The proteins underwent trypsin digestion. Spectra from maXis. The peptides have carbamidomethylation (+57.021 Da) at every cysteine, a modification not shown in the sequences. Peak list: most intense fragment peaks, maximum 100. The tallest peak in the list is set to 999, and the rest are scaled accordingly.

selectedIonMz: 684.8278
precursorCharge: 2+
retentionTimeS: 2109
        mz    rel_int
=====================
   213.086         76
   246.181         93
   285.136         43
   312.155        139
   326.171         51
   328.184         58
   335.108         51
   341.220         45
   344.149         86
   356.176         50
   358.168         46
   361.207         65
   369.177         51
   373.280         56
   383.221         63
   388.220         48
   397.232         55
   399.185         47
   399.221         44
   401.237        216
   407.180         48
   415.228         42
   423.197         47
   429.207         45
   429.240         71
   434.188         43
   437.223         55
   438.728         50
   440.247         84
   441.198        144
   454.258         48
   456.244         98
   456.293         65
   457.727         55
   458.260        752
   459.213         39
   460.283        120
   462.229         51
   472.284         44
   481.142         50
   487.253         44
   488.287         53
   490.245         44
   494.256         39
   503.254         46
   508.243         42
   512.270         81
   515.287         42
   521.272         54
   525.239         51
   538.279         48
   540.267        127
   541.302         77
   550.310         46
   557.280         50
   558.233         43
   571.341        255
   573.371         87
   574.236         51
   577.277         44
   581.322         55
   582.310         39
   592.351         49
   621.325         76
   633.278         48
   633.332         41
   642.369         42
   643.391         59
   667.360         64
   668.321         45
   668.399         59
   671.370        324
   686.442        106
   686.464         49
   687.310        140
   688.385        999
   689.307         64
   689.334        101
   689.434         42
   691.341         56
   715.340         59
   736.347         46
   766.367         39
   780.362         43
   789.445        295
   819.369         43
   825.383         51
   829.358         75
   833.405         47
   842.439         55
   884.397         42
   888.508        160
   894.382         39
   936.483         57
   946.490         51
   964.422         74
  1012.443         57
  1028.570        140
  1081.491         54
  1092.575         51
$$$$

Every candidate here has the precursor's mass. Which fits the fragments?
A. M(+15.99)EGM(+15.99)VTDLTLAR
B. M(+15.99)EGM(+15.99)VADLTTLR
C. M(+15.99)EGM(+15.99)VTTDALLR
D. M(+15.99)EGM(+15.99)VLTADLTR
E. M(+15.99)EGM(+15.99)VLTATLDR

Candidate A. Count of matched b and y ions: 7 for A, 4 for B, 5 for C, 4 for D and 4 for E.

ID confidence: firm, 99%
What each peak is:
460.283	y4
573.371	y5
688.385	y6
789.445	y7
888.508	y8
1092.575	y10
481.142	b4
671.370	y6-NH3
1028.570	y10-CH4SO
538.279	y10-NH3 2+
213.086	b2-CH4SO